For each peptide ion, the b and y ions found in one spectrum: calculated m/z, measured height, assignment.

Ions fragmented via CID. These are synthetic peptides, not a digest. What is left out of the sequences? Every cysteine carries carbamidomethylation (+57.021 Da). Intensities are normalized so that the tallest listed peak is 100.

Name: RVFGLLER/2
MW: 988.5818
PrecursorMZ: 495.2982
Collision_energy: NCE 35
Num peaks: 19
175.1190 44 y1
230.6370 1 b4^2
256.1768 2 b2
287.1790 7 b5^2
294.1792 1 y5^2
304.1616 3 y2
343.7210 1 b6^2
403.2452 4 b3
408.2423 1 b7^2
417.2456 4 y3
417.2476 4 y7^2
460.2667 5 b4
530.3297 4 y4
573.3508 32 b5
587.3511 12 y5
686.4348 46 b6
734.4196 42 y6
815.4774 100 b7
833.4880 47 y7

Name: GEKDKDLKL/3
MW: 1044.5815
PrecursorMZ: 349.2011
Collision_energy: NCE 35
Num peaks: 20
132.1019 2 y1
187.0713 1 b2
187.1441 1 y3^2
260.1969 3 y2
279.6477 1 b5^2
308.7050 5 y5^2
315.1663 1 b3
337.1612 14 b6^2
366.2185 1 y6^2
373.2809 4 y3
393.7032 100 b7^2
430.1932 9 b4
430.2660 9 y7^2
457.7507 18 b8^2
488.3079 2 y4
494.7873 1 y8^2
558.2882 1 b5
616.4028 1 y5
673.3151 1 b6
731.4298 1 y6

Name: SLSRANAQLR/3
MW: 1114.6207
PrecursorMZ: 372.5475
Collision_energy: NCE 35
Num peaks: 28
144.6051 1 y2^2
175.1190 1 y1
201.1234 8 b2
208.6344 1 y3^2
222.6319 1 b4^2
244.1530 1 y4^2
258.1505 1 b5^2
288.1554 2 b3
288.2030 2 y2
301.1745 1 y5^2
315.1719 1 b6^2
336.6930 1 y6^2
350.6905 1 b7^2
414.7198 1 b8^2
414.7436 1 y7^2
416.2616 2 y3
444.2565 1 b4
458.2596 100 y8^2
471.2618 1 b9^2
487.2987 1 y4
514.8016 2 y9^2
515.2936 2 b5
601.3416 1 y5
629.3365 1 b6
672.3787 1 y6
700.3737 1 b7
828.4323 1 b8
828.4799 1 y7

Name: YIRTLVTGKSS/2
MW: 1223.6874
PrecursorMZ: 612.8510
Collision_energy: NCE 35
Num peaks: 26
193.0819 2 y2
240.1266 1 y5^2
277.1547 7 b2
321.1768 6 y3
324.1974 4 b5^2
346.2029 1 y7^2
378.1983 8 y4
424.2554 3 b7^2
433.2558 10 b3
474.7773 6 y9^2
479.2460 19 y5
516.8137 26 b9^2
531.3193 8 y10^2
534.3035 4 b4
560.3297 100 b10^2
578.3144 8 y6
647.3875 16 b5
691.3985 2 y7
746.4559 85 b6
792.4462 6 y8
847.5036 62 b7
904.5251 58 b8
948.5472 9 y9
1032.6200 30 b9
1061.6313 1 y10
1119.6521 1 b10

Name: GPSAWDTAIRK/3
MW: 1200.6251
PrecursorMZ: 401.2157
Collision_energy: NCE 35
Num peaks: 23
147.1128 1 y1
155.0815 32 b2
208.6526 1 y3^2
242.1135 4 b3
244.1712 2 y4^2
294.6950 27 y5^2
303.2139 1 y2
313.1506 3 b4
352.2085 5 y6^2
416.2980 5 y3
445.2481 21 y7^2
480.7667 22 y8^2
487.3351 2 y4
499.2299 1 b5
524.2827 100 y9^2
528.2671 2 b10^2
572.8091 1 y10^2
588.3828 4 y5
614.2569 5 b6
703.4097 1 y6
715.3046 1 b7
786.3417 1 b8
899.4258 1 b9

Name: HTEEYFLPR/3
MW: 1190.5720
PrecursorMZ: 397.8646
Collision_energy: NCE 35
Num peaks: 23
120.0606 20 b2^2
175.1190 5 y1
193.1315 11 y3^2
239.1139 1 b2
249.1032 6 b4^2
266.6657 75 y4^2
272.1717 70 y2
330.6348 35 b5^2
348.1974 20 y5^2
368.1565 3 b3
385.2558 100 y3
404.1690 28 b6^2
412.7187 13 y6^2
460.7111 63 b7^2
477.2400 9 y7^2
497.1991 65 b4
509.2375 5 b8^2
527.7639 1 y8^2
532.3242 95 y4
660.2624 88 b5
695.3875 3 y5
807.3308 26 b6
920.4149 1 b7

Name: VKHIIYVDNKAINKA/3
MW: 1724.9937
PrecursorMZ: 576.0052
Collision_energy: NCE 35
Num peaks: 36
183.1184 1 b3^2
218.1499 1 y2
223.1421 1 y4^2
228.1707 8 b2
296.2025 1 b5^2
322.7081 1 y6^2
332.1928 1 y3
365.2296 2 b3
379.7296 18 y7^2
427.2683 3 b7^2
437.2431 1 y8^2
445.2769 3 y4
478.3136 5 b4
486.7773 3 y9^2
516.3140 8 y5
591.3977 2 b5
605.8508 2 b10^2
624.8510 10 y11^2
641.3693 3 b11^2
644.4090 2 y6
681.3930 13 y12^2
697.9114 2 b12^2
749.9225 100 y13^2
754.4610 2 b6
754.9328 6 b13^2
758.4519 3 y7
813.9699 2 y14^2
818.9803 3 b14^2
853.5294 2 b7
873.4789 2 y8
968.5564 8 b8
972.5472 2 y9
1082.5994 1 b9
1135.6106 1 y10
1248.6947 1 y11
1281.7313 1 b11